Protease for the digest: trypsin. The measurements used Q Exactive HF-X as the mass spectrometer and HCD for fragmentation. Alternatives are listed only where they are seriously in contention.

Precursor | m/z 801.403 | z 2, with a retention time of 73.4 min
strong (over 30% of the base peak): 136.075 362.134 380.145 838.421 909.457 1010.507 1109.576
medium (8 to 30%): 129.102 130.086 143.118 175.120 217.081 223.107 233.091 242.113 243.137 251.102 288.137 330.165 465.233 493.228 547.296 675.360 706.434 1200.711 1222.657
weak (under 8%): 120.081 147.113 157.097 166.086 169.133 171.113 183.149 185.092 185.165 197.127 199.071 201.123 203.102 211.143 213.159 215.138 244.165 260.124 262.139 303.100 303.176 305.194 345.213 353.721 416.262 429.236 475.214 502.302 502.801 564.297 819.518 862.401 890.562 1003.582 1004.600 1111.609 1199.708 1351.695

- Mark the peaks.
  175.120 (y1), 303.176 (y2), 416.262 (y3), 547.296 (y4), 675.360 (y5), 838.421 (y6), 909.457 (y7), 1010.507 (y8), 1109.576 (y9), 1222.657 (y10), 1351.695 (y11), 251.102 (b2), 380.145 (b3), 493.228 (b4), 233.091 (b2-H2O), 362.134 (b3-H2O), 475.214 (b4-H2O), 223.107 (a2), 465.233 (a4), 185.165 (int. LV-CO), 199.071 (int. SE-H2O), 201.123 (int. VT), 213.159 (int. LV), 217.081 (int. SE), 330.165 (int. SEL), 429.236 (int. SELV), 136.075 (immonium Y)

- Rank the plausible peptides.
  YSELVTAYQMLQR [near certain]

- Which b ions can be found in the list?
  b2, b3 and b4.

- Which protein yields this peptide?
  Golgin subfamily A member 4 (GOLGA4, Q13439), residues 157 to 169.

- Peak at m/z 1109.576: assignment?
  Ion y9 is the peak at m/z 1109.576: the last 9 residues (VTAYQMLQR), charge 1+.